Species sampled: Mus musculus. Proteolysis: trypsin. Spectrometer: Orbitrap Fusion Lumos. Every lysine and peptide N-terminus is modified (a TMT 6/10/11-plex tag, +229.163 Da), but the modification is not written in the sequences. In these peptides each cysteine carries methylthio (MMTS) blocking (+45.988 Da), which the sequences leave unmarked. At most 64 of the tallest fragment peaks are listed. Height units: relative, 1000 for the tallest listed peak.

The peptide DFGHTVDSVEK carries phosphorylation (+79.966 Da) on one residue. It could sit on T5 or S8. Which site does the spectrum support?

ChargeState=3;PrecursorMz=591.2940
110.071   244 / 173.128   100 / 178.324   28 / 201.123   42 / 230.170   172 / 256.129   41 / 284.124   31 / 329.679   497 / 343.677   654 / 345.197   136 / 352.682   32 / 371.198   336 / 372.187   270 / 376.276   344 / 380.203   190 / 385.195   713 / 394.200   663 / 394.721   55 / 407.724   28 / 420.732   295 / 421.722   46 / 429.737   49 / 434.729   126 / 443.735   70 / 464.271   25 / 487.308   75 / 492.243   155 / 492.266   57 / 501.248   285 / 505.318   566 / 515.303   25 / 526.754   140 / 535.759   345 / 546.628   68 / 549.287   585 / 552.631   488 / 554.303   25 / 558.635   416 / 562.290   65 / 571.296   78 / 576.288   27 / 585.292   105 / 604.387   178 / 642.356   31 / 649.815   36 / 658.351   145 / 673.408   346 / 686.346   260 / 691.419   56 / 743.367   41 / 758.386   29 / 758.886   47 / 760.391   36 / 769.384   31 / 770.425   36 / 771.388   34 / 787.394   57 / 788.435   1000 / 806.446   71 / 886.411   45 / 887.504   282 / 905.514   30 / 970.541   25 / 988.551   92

The fragment evidence, b5++ at 394.200, b6++ at 443.735 and b7++ at 501.248, agrees with S8 but not with T5. Answer: S8 (DFGHTVDS(ph)VEK).

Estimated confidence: secure, 99%
Annotated peaks:
* 110.071 = imm(H)
* 173.128 = int TV-CO
* 201.123 = int TV
* 230.170 = intact tag
* 343.677 = b4++
* 345.197 = b1
* 376.276 = y1
* 385.195 = b5-H2O++
* 394.200 = b5++
* 394.721 = y5-H3PO4++
* 434.729 = b6-H2O++
* 443.735 = b6++
* 464.271 = a2
* 487.308 = y2-H2O
* 492.243 = b7-H2O++
* 492.266 = b2
* 501.248 = b7++
* 505.318 = y2
* 535.759 = b8-H3PO4++
* 549.287 = b3
* 558.635 = precursor-H3PO4+++
* 585.292 = precursor-H2O+++
* 604.387 = y3
* 649.815 = b10-H3PO4++
* 658.351 = a4
* 673.408 = y4-H3PO4
* 686.346 = b4
* 769.384 = b5-H2O
* 771.388 = y4
* 787.394 = b5
* 788.435 = y5-H3PO4
* 886.411 = y5
* 887.504 = y6-H3PO4
* 988.551 = y7-H3PO4